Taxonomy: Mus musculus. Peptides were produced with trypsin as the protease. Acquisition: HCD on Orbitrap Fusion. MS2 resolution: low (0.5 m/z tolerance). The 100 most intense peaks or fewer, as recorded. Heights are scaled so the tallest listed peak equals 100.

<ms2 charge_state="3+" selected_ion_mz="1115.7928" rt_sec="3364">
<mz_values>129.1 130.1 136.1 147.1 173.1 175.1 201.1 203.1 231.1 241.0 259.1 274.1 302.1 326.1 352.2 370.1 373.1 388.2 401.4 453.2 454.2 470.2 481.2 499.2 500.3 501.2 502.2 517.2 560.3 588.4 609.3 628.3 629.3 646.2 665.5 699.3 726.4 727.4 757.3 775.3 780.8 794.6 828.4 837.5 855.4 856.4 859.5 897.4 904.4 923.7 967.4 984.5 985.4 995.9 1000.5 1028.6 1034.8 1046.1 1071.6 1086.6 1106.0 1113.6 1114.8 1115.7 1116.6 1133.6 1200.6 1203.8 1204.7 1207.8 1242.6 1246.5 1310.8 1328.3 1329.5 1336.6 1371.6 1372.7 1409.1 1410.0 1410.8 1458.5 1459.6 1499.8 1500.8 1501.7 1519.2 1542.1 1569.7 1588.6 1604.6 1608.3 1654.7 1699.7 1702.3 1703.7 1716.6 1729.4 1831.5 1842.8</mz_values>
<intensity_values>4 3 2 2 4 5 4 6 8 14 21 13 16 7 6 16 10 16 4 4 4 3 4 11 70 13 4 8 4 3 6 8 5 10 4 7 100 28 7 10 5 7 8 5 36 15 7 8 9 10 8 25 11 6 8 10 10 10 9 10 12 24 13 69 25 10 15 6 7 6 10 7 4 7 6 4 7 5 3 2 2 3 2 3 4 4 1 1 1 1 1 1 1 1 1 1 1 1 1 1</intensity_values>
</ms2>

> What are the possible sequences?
{"DGEAPLDKACAEEEEEEEEEEEEPEPERV": 0.99}

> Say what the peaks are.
{"726.4": "y6", "500.3": "y4", "855.4": "y7", "727.4": "y6 isotope", "984.5": "y8", "1113.6": "y9", "302.1": "b3", "856.4": "y7 isotope", "1200.6": "b12", "501.2": "y4 isotope", "274.1": "y2 or a3", "985.4": "y8 isotope", "373.1": "b4", "923.7": "b17++", "1242.6": "y10", "1071.6": "b11", "1000.5": "b10", "897.4": "b9", "967.4": "y8-NH3", "794.6": "b15++", "1371.6": "y11", "837.5": "y7-H2O", "1372.7": "y11 isotope", "665.5": "b13++", "1310.8": "b23++", "173.1": "b2", "1500.8": "y12", "1501.7": "y12 isotope", "470.2": "b5", "1458.5": "b14", "1459.6": "b14 isotope"}

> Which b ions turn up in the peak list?
b2, b3, b4, b5, b9, b10, b11, b12, b13, b14, b15, b17 and b23.

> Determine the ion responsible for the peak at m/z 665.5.
m/z 665.5 is labelled b13++, which refers to the first 13 residues (DGEAPLDKACAEE), charge 2+.

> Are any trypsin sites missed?
2 left uncut: after K8 and R28.

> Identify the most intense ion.
m/z 726.4, ion y6, the last 6 residues (PEPERV), charge 1+.